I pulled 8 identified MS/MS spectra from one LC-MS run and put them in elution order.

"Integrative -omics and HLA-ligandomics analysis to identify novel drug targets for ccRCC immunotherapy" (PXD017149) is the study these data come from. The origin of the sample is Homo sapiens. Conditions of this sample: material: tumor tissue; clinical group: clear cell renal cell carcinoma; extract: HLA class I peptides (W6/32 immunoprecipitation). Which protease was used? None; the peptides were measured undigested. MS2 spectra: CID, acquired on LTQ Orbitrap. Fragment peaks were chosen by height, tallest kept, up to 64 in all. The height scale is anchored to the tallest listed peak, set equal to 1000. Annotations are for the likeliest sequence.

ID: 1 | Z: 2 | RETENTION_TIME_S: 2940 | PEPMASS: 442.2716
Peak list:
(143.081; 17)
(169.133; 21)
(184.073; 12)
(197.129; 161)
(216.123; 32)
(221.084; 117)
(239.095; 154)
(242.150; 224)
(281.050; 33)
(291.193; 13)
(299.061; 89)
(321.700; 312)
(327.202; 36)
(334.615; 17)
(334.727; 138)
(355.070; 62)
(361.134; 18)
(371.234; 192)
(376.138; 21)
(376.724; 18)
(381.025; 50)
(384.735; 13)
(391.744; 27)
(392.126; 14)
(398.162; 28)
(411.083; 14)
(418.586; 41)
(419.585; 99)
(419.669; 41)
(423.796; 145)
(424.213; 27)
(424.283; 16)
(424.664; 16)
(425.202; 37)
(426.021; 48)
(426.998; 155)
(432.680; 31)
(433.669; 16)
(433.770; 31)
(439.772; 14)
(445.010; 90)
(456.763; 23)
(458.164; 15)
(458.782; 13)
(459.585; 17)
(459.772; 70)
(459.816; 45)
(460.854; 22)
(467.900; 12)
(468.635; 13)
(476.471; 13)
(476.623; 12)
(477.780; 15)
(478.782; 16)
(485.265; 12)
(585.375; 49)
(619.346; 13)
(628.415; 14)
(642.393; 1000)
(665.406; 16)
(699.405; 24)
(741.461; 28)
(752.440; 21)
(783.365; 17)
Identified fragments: 642.393 y6, 321.700 y6++, 741.461 y7, 371.234 y7++, 143.081 b2, 242.150 b3, 665.406 b7, 752.440 b8, 376.724 b8++, 169.133 internal-VP-CO, 197.129 internal-VP
Top hit: AAVPARVSL [0.98]

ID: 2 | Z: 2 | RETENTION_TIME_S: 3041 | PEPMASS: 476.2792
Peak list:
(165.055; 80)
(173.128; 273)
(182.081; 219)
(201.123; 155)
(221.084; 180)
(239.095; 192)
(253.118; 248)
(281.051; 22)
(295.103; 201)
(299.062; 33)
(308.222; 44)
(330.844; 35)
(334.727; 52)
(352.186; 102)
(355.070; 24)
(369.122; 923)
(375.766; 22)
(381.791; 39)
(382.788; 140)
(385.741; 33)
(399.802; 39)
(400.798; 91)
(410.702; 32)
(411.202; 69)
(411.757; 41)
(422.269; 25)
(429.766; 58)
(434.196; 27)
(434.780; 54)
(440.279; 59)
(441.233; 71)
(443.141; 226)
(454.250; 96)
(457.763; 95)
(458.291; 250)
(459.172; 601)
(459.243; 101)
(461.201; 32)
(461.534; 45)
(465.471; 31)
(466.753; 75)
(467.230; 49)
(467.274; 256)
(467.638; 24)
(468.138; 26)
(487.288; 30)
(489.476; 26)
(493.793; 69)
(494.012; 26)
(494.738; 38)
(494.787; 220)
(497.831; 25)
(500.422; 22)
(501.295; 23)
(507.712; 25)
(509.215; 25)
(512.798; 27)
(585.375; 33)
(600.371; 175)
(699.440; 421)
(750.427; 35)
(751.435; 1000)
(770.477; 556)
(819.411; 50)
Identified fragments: 182.081 y1, 253.118 y2, 352.186 y3, 751.435 y7, 201.123 b2, 487.288 b5, 600.371 b6, 699.440 b7, 770.477 b8, 385.741 b8++, 173.128 a2, 467.274 parent-H2O++
Top hit: SISKALVAY [0.99]

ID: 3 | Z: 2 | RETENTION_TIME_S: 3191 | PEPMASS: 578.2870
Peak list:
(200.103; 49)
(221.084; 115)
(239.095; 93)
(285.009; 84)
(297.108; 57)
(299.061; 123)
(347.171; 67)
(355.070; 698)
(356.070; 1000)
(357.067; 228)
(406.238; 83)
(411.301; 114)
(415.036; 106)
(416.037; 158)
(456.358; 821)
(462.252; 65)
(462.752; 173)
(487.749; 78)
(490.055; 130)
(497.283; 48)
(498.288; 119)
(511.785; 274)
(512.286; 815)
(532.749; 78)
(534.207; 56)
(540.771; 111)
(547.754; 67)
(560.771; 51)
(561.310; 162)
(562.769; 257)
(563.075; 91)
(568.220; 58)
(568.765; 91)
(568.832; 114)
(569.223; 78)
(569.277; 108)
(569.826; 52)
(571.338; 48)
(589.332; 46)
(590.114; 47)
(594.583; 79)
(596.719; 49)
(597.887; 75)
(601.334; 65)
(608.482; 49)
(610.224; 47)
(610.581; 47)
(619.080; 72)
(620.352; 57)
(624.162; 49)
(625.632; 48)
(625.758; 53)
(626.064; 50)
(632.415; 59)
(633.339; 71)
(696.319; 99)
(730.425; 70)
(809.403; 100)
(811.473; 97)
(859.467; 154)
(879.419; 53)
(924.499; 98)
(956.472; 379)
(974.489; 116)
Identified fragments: 297.108 y2, 568.220 y5, 696.319 y6, 809.403 y7, 956.472 y8, 200.103 b2, 347.171 b3, 730.425 b7, 859.467 b8, 974.489 b9, 487.749 b9++, 569.277 parent-H2O++
Top hit: AQFLKAAEDY [0.90]

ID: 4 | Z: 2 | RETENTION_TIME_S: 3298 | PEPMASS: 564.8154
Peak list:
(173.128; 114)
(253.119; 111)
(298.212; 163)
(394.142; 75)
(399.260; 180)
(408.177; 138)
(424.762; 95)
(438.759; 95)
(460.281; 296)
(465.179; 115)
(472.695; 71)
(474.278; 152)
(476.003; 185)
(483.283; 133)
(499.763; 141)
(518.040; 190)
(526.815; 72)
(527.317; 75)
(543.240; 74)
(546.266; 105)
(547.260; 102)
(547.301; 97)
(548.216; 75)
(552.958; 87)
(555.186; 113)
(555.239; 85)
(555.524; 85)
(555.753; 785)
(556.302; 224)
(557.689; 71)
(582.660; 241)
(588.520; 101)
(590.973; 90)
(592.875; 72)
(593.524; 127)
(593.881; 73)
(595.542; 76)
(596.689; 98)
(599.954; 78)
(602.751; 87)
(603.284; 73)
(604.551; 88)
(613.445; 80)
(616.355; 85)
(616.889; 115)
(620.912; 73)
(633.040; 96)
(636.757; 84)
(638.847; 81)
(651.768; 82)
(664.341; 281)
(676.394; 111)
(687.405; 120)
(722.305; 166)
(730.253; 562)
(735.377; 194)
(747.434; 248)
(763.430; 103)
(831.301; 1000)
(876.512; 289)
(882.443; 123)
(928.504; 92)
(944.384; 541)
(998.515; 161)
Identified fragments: 253.119 y2, 928.504 y7, 616.355 b5, 763.430 b6, 876.512 b7, 438.759 b7++, 474.278 b8++, 173.128 a2, 556.302 parent-NH3++
Top hit: SLMRKFIAY [0.90]

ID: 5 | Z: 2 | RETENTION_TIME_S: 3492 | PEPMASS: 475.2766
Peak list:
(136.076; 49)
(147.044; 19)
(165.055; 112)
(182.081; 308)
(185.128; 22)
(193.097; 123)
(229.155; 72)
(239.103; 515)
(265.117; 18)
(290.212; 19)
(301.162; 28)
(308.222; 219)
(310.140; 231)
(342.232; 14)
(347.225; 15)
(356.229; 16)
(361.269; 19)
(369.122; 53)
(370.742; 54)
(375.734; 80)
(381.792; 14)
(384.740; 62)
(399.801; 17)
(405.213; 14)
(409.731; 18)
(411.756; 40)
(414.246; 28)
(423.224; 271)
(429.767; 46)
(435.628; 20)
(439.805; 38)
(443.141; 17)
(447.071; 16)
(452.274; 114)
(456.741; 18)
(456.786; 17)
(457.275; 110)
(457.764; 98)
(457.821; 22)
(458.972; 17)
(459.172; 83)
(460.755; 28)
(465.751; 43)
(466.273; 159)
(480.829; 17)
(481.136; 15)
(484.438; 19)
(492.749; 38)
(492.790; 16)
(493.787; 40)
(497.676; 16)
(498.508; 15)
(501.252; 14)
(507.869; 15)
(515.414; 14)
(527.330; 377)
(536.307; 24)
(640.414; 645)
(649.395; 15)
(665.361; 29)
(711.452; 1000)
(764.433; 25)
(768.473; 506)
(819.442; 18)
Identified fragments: 182.081 y1, 239.103 y2, 310.140 y3, 423.224 y4, 536.307 y5, 649.395 y6, 301.162 b3, 414.246 b4, 527.330 b5, 640.414 b6, 711.452 b7, 356.229 b7++, 768.473 b8, 384.740 b8++, 405.213 y4-H2O, 347.225 b7-H2O++, 375.734 b8-H2O++, 466.273 parent-H2O++, 185.128 internal-LA, 136.076 imm. Y
Top hit: SGRLLLAGY [0.99]

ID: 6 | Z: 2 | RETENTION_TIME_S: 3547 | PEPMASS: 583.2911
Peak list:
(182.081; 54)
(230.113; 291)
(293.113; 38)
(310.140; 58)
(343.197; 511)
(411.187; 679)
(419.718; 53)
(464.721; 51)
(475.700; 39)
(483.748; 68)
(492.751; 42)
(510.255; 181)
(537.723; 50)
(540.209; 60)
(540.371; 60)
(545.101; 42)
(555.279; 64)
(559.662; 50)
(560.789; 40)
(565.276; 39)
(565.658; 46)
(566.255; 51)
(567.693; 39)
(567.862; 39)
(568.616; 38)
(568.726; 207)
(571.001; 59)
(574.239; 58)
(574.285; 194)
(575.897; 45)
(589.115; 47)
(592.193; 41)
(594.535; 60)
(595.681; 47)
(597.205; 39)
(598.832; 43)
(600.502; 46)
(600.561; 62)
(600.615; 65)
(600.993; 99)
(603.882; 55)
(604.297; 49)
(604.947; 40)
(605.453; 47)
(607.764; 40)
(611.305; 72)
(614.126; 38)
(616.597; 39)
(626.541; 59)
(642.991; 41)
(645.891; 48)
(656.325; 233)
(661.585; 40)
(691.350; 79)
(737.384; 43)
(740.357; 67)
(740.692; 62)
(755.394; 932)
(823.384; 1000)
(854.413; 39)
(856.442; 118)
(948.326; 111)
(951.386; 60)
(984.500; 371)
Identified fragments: 182.081 y1, 310.140 y2, 411.187 y3, 510.255 y4, 611.305 y5, 823.384 y7, 230.113 b2, 343.197 b3, 555.279 b5, 656.325 b6, 755.394 b7, 856.442 b8, 984.500 b9, 293.113 y2-NH3, 737.384 b7-H2O, 574.285 parent-H2O++
Top hit: TQIPDTVTQY [0.99]

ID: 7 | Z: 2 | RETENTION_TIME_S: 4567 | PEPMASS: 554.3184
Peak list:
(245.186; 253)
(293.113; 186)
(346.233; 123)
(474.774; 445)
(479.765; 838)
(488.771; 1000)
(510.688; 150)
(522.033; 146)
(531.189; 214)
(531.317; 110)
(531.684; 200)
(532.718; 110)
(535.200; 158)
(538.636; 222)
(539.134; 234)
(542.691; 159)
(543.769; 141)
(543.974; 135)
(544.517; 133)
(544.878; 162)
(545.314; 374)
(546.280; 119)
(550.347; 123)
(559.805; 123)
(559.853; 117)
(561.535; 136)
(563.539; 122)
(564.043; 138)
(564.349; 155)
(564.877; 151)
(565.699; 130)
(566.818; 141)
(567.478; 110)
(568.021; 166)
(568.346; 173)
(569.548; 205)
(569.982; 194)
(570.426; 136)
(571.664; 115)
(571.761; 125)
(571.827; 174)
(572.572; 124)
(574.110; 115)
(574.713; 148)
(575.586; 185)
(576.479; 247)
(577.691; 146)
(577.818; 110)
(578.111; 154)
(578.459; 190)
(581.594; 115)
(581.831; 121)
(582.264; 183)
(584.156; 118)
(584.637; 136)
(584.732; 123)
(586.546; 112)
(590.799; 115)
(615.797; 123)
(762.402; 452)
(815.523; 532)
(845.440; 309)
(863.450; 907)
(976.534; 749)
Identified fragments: 245.186 y2, 346.233 y3, 815.523 y7, 293.113 b2, 762.402 b6, 863.450 b7, 976.534 b8, 488.771 b8++, 845.440 b7-H2O, 479.765 b8-H2O++, 545.314 parent-H2O++
Top hit: YEKIDLTLL [0.98]

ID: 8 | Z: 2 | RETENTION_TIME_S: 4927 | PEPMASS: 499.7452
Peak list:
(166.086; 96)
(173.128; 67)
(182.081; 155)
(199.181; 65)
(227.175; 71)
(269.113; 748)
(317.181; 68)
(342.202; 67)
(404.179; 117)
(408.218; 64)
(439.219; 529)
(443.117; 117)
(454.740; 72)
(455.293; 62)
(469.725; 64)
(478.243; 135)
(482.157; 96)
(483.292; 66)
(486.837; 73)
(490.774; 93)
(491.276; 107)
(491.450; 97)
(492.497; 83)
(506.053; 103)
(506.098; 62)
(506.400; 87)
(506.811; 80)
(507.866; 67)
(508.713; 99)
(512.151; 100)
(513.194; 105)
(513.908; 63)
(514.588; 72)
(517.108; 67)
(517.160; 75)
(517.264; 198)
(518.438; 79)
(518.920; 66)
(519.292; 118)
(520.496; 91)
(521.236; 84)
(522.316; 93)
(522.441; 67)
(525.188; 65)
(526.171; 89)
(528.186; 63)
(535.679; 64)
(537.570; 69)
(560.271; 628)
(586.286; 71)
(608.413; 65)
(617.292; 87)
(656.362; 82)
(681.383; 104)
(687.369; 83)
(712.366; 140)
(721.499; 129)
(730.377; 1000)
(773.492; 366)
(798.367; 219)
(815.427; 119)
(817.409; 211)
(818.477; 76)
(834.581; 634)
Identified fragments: 182.081 y1, 269.113 y2, 439.219 y4, 586.286 y5, 798.367 y7, 560.271 b5, 617.292 b6, 730.377 b7, 817.409 b8, 712.366 b7-H2O, 173.128 a2
Top hit: SLPDFGISY [0.99]
Apparently also in the isolation window: LLGPKVLLF (2+), giving 166.086 y1, 227.175 b2, 608.413 b6, 721.499 b7, 773.492 y7, 834.581 b8